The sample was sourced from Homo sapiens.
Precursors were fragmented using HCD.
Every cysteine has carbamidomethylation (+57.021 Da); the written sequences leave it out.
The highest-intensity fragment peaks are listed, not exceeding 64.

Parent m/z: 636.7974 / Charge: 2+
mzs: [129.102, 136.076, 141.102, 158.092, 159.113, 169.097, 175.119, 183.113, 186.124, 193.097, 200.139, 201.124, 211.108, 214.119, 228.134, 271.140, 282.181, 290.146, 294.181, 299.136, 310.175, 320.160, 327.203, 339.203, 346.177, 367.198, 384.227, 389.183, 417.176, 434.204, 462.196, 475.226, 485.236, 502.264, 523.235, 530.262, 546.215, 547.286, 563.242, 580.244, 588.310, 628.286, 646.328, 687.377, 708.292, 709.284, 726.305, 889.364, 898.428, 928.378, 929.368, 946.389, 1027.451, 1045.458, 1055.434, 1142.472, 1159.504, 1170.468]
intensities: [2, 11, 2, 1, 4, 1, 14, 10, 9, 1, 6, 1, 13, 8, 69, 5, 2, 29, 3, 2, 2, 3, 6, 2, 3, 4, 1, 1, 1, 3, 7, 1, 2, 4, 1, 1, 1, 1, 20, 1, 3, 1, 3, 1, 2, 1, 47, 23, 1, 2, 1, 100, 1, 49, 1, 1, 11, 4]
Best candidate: INVGYYTGDDR
Confidence: confident, 99%
Alternative assignments: -
Calculated monoisotopic mass: 1271.5782 Da; Bond coverage: 9 of 10; Protein match: G protein-activated inward rectifier potassium channel 2 (KCNJ6, P48051); Location: 260-270; Species: Homo sapiens; Neutral mass: 1271.580 Da; Stretches of unproven order: G8-D9
Assignments: Imm-Y 136.076, y(1)-NH3 158.092, y(1) 175.119, int(NV-CO) 186.124, a(2) 200.139, b(2)-NH3 211.108, int(NV) 214.119, b(2) 228.134, int(NVG) 271.140, y(2) 290.146, b(3)-NH3 310.175, int(VGY) 320.160, b(3) 327.203, b(4)-NH3 367.198, b(4) 384.227, int(NVGY) 434.204, y(4) 462.196, y(9)^2 523.235, b(5)-NH3 530.262, y(5)-NH3 546.215, b(5) 547.286, y(5) 563.242, parent-NH3^2 628.286, y(6)-H2O 708.292, y(6)-NH3 709.284, y(6) 726.305, y(7) 889.364, y(8)-H2O 928.378, y(8)-NH3 929.368, y(8) 946.389, y(9)-H2O 1027.451, y(9) 1045.458, y(10)-NH3 1142.472, y(10) 1159.504